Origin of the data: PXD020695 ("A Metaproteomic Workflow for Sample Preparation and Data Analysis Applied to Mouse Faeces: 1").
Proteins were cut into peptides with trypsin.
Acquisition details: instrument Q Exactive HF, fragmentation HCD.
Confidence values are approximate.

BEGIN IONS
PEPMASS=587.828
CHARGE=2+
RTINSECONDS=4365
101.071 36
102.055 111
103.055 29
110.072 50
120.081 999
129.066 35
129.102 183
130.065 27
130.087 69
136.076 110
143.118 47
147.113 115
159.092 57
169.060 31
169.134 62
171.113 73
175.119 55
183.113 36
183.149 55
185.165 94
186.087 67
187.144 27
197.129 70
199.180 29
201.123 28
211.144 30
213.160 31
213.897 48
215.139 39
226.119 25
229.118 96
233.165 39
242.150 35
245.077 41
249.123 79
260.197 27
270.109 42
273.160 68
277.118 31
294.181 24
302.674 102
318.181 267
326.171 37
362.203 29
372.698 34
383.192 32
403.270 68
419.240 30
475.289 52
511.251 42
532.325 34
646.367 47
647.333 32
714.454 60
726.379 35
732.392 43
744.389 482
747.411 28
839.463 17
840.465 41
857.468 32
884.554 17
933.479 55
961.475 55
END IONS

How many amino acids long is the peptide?
Residues: 11.

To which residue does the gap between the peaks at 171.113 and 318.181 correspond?
The observed gap, 147.068, agrees with the residue mass of phenylalanine (F), 147.068.

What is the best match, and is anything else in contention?
1. LGFLPGDLQSK 0.99

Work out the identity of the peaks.
101.071 imm. Q, 120.081 imm. F, 129.102 y1-H2O, 130.087 y1-NH3, 143.118 a2, 147.113 y1, 171.113 b2, 183.149 int LP-CO, 201.123 int DL-CO, 211.144 int LP, 229.118 int DL, 242.150 int LQ, 270.109 int PGD, 318.181 b3, 362.203 y3, 372.698 y7 2+, 383.192 int LPGD, 475.289 y4, 511.251 int PGDLQ, 647.333 y6, 726.379 y7-H2O, 744.389 y7, 839.463 y8-H2O, 857.468 y8

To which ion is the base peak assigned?
m/z: 120.081 | Ion: imm. F | Description: the immonium ion of phenylalanine

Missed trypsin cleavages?
It has none.

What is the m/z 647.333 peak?
You are looking at y6 at m/z 647.333, which corresponds to the last 6 residues (GDLQSK), charge 1+.

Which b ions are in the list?
b2 and b3.